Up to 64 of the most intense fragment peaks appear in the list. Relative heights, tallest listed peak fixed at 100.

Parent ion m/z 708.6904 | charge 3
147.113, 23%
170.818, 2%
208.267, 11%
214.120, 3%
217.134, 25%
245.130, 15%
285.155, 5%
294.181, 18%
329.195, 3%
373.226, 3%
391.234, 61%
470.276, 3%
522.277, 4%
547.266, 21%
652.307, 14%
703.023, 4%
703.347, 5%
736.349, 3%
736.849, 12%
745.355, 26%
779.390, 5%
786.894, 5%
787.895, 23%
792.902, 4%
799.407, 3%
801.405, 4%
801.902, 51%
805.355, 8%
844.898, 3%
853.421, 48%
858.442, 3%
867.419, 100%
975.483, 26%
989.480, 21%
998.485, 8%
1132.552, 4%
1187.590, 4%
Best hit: RFQDEEVQRDVSIMPFK (prob. 0.99)
Chemical formula: C93H146N26O29S
Error: +1.1 ppm
Intensity explained: 76%
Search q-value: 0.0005
Precursor neutral mass: 2123.049 Da
Explained peaks:
147.113	y(1)
217.134	PF-CO internal
245.130	PF internal
294.181	y(2)
373.226	y(3)-H2O
391.234	y(3)
522.277	y(4)
547.266	b(4)
652.307	b(10)²⁺
703.023	precursor-NH3³⁺
736.349	b(12)-H2O²⁺
736.849	b(12)-NH3²⁺
745.355	b(12)²⁺
792.902	b(13)-H2O²⁺
801.902	b(13)²⁺
805.355	b(6)
867.419	b(14)²⁺
975.483	y(16)-H2O²⁺
989.480	b(16)²⁺

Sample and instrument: enzyme=trypsin. MS instrument: Q Exactive | fragmentation: HCD.